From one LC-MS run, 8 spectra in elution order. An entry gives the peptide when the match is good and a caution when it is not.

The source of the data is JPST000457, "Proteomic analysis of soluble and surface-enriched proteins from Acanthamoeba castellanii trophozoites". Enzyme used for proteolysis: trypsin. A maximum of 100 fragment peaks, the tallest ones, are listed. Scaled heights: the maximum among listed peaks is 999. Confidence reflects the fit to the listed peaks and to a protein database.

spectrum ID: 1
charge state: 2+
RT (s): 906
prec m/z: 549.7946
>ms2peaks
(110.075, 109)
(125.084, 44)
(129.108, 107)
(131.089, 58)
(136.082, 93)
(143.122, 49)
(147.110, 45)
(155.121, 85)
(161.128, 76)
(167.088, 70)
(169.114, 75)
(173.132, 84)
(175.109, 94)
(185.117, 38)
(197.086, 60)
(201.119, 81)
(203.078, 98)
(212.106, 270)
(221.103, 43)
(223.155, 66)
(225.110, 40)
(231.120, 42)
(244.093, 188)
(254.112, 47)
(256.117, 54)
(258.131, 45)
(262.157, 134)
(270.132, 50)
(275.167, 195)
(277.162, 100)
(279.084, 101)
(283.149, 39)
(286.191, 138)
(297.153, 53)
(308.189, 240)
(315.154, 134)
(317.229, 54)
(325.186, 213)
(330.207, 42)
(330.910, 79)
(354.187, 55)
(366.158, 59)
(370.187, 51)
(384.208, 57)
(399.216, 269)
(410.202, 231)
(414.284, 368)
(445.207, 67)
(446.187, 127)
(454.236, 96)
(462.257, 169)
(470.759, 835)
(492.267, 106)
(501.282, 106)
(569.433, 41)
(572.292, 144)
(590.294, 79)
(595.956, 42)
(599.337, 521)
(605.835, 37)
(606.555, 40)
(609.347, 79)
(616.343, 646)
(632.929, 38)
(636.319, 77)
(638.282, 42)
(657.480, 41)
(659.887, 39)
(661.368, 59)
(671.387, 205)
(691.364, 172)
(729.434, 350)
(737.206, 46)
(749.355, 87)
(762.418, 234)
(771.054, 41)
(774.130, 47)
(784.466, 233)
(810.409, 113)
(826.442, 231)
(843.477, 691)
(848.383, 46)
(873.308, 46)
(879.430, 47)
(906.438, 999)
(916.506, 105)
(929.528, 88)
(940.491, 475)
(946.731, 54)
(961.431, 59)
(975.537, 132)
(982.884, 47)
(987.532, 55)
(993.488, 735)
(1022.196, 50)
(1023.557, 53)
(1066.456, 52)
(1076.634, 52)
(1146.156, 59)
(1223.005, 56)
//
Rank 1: SAPNLSDKPR[+14.0157] (0.80); or SAPNLSDK[+14.0157]PR (0.05); or something else (0.15)
The doubt is over which residue is modified.
Assignments, assuming the first:
- y2, 286.191
- int. PNL, 325.186
- b4, 370.187
- y3, 414.284
- y8-NH3^2, 462.257
- y8^2, 470.759
- y5-NH3, 599.337
- y5, 616.343
- y6, 729.434
- y7-NH3, 826.442
- y7, 843.477

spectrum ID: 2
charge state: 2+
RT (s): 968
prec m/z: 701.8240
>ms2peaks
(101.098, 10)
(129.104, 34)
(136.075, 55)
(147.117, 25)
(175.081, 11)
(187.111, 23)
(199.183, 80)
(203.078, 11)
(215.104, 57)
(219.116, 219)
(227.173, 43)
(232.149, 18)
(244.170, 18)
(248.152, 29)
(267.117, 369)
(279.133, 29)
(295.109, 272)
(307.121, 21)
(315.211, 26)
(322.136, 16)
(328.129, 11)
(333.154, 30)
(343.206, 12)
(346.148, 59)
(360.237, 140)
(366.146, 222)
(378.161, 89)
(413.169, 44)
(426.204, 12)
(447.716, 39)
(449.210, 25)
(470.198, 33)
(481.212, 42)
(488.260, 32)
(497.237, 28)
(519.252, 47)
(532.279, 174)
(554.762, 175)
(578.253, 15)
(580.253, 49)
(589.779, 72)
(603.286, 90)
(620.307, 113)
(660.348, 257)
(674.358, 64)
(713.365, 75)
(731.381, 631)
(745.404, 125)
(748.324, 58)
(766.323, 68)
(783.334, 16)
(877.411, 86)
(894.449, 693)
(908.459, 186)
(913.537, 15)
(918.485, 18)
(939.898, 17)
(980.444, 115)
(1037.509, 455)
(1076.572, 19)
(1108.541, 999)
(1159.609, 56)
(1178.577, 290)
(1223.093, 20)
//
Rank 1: YMAE[+14.0157]YAQGDGRK (0.90)
Assignments:
- y1-H2O, 129.104
- Y immonium, 136.075
- y1, 147.117
- int. AE[+14.0157]-CO, 187.111
- int. AE[+14.0157], 215.104
- a2, 267.117
- b2, 295.109
- int. MAE[+14.0157]-H2O, 328.129
- y3-NH3, 343.206
- int. MAE[+14.0157], 346.148
- y3, 360.237
- b3, 366.146
- int. AE[+14.0157]Y, 378.161
- y8^2, 447.716
- int. AE[+14.0157]YA, 449.210
- y9^2, 519.252
- y5, 532.279
- y10^2, 554.762
- y11^2, 620.307
- y6, 660.348
- y7-H2O, 713.365
- y7, 731.381
- y8-NH3, 877.411
- y8, 894.449
- y9, 1037.509
- y10, 1108.541

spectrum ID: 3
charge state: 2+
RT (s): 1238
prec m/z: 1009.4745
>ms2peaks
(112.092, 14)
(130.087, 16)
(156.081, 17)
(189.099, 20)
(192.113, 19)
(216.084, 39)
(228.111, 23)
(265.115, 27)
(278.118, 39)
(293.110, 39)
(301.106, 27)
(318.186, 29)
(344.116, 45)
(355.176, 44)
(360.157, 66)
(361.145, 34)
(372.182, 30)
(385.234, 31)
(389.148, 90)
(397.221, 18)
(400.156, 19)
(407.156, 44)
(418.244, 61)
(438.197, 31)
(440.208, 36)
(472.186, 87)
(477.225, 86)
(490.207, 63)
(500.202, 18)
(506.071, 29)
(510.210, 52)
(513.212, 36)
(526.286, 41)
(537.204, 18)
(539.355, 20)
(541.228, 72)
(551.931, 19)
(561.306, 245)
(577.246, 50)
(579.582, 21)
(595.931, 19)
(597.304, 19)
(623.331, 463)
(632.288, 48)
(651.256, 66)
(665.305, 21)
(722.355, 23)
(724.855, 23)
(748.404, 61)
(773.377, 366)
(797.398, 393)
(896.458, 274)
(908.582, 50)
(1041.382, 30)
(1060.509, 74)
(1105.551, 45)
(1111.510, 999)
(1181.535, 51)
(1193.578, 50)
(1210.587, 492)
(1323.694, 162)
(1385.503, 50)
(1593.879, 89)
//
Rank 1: TSGNYATLVSHNPDE[+14.0157]GVSR (0.40); or something else (0.60)
Assignments:
- int. NY, 278.118
- b4, 360.157
- y4, 418.244
- y5, 561.306
- b6-NH3, 577.246
- y11-NH3^2, 597.304
- y14^2, 748.404
- y7, 773.377
- y10, 1111.510
- y11-NH3, 1193.578
- y11, 1210.587
- y12, 1323.694

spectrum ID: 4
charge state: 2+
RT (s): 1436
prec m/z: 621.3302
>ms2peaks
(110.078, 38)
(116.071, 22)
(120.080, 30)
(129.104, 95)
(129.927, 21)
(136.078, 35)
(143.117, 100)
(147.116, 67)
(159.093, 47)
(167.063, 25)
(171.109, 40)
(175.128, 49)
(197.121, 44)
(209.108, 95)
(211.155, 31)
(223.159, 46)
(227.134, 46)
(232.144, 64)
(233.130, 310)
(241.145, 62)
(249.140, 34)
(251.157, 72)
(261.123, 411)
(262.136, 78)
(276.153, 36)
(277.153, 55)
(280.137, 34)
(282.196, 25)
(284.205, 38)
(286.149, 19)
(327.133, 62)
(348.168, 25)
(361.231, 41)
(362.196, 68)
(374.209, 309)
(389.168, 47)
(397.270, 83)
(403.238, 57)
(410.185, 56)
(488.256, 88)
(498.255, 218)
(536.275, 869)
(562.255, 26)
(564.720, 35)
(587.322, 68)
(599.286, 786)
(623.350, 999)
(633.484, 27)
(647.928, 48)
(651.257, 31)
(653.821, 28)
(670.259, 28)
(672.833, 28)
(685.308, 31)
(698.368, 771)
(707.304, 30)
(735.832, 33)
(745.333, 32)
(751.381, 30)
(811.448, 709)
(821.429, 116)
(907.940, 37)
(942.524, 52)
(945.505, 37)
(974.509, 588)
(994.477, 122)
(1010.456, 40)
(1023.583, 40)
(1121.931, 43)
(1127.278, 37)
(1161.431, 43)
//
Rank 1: no reliable match

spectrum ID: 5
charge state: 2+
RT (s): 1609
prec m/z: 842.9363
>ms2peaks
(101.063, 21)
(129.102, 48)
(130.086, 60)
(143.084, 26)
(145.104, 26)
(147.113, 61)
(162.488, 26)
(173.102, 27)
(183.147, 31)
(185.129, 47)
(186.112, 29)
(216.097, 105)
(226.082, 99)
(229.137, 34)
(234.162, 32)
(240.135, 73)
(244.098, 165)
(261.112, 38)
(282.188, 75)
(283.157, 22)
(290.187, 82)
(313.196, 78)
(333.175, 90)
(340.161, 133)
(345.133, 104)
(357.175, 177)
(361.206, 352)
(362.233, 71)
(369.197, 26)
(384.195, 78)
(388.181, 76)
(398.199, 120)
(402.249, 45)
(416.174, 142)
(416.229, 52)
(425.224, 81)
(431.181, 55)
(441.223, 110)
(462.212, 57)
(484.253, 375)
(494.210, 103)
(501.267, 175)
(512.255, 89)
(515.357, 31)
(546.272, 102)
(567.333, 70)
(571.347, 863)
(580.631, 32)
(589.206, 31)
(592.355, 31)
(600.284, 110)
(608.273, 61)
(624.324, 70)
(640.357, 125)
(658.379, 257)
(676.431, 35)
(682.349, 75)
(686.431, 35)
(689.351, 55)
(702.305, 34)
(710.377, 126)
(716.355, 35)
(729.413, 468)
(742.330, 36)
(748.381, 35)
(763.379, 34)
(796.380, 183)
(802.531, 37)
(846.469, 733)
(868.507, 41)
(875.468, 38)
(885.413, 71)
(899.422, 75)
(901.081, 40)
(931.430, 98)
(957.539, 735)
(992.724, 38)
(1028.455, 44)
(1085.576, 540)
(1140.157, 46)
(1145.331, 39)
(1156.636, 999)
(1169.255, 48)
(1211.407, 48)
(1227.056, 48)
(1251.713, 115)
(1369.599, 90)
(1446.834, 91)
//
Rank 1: ATNELAQLDASPLAE[+14.0157]K (0.90)
Assignments:
- y1-H2O, 129.102
- y1-NH3, 130.086
- y1, 147.113
- int. LA, 185.129
- int. TN, 216.097
- int. NEL, 357.175
- y3, 361.206
- a4, 388.181
- b4, 416.174
- y5, 571.347
- b6, 600.284
- y6-H2O, 640.357
- y6, 658.379
- y7, 729.413
- y14-NH3^2, 748.381
- y9, 957.539
- y10, 1085.576
- y11, 1156.636
- y12-H2O, 1251.713

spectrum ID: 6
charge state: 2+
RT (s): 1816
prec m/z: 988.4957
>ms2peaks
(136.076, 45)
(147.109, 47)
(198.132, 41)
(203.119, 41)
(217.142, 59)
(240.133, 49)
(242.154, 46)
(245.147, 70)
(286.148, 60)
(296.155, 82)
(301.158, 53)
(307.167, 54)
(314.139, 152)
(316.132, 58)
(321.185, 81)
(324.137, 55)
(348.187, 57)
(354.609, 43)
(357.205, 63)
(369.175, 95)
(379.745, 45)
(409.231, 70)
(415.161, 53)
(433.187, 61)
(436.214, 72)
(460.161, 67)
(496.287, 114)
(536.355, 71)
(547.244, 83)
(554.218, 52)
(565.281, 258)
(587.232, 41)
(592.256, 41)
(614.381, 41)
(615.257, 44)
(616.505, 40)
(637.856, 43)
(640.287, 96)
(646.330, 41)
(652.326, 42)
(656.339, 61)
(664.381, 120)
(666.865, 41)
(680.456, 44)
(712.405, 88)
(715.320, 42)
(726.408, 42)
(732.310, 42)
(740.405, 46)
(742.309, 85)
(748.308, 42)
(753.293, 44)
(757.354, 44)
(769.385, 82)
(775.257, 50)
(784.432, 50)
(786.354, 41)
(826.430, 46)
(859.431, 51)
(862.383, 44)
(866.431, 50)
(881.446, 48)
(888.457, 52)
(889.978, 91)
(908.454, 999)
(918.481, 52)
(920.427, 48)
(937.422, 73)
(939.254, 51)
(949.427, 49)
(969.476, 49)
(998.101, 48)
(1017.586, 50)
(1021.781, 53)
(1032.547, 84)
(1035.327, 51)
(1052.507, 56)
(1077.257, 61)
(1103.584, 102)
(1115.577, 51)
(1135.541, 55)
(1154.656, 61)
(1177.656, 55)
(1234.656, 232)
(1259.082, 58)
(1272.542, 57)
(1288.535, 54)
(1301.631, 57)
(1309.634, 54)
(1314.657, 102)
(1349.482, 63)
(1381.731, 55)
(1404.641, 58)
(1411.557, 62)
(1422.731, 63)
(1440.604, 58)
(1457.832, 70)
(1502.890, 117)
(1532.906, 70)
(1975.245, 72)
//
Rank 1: GQQLADELNVPFVE[+14.0157]TSSK (0.40); or something else (0.60)
Assignments:
- y1, 147.109
- a3, 286.148
- b3, 314.139
- y3, 321.185
- b4-H2O, 409.231
- y5-H2O, 547.244
- y5, 565.281
- y6-H2O, 646.330
- b7, 742.309
- y8, 908.454
- b9, 969.476
- y10-H2O, 1103.584
- y11, 1234.656

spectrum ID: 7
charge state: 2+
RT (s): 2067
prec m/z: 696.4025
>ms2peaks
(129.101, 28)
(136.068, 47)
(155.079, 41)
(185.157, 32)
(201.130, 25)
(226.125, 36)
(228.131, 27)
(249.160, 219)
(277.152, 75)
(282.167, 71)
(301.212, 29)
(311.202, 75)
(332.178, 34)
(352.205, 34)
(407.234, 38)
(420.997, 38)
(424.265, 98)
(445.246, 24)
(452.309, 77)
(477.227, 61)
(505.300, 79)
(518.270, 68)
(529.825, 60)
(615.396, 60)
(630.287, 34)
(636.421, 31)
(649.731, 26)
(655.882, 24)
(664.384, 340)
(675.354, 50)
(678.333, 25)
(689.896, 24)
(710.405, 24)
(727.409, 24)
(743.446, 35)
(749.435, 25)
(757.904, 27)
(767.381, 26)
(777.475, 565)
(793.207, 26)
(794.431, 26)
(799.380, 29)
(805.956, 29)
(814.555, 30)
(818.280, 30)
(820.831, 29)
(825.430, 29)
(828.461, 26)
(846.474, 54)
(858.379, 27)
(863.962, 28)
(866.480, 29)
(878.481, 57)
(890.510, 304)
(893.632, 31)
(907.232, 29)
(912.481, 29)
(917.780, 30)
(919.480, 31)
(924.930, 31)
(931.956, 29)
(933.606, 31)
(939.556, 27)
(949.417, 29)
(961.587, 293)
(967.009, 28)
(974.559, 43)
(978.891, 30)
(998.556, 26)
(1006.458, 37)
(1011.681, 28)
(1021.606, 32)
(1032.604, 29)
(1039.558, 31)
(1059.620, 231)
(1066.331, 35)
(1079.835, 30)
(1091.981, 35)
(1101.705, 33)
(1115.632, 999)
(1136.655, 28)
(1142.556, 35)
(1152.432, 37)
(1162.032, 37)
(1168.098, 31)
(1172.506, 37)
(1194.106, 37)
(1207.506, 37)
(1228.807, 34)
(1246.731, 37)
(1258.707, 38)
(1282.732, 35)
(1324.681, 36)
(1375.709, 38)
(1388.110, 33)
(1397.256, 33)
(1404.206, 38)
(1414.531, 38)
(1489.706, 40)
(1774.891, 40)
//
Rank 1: YLGPAILLQAYR[+14.0157] (0.85); or something else (0.15)
Assignments:
- int. GP, 155.079
- a2, 249.160
- b2, 277.152
- y2, 352.205
- y9^2, 529.825
- y5, 664.384
- b7-H2O, 710.405
- y6, 777.475
- y7, 890.510
- y8, 961.587
- y10, 1115.632

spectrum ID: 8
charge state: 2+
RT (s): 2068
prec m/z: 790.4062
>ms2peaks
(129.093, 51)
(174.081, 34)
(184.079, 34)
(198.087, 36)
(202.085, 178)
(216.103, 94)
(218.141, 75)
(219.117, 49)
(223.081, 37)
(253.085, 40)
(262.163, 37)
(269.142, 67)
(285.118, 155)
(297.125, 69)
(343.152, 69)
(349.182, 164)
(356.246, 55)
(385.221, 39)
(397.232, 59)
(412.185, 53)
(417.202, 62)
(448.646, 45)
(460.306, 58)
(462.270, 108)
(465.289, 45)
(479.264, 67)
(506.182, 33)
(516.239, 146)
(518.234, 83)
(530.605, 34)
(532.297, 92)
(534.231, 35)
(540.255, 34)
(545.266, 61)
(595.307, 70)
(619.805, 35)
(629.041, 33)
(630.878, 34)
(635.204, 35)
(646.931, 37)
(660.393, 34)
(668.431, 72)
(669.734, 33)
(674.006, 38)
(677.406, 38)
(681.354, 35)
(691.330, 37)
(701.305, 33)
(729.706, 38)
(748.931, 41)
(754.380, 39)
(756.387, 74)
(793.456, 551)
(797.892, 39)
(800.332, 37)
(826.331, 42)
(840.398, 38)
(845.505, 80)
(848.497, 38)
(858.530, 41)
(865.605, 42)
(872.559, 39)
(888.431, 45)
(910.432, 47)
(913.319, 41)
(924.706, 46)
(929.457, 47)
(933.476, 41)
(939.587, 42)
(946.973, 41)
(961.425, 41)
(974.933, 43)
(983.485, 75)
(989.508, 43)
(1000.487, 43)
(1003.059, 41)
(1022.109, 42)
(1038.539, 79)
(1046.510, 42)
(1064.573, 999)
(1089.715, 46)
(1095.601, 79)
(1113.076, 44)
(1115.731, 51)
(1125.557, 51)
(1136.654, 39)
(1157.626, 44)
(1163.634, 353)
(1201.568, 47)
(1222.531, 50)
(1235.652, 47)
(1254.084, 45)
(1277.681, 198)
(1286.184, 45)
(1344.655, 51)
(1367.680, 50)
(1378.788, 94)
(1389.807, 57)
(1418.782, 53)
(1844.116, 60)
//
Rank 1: NSTNVE[+14.0157]QAFLLMAK (0.90)
Assignments:
- b2, 202.085
- b3-H2O, 285.118
- int. E[+14.0157]QA, 343.152
- y3, 349.182
- y7^2, 397.232
- y4, 462.270
- b5, 516.239
- y12-NH3^2, 681.354
- y7, 793.456
- y9, 1064.573
- y10, 1163.634
- y11, 1277.681
- b12-H2O, 1344.655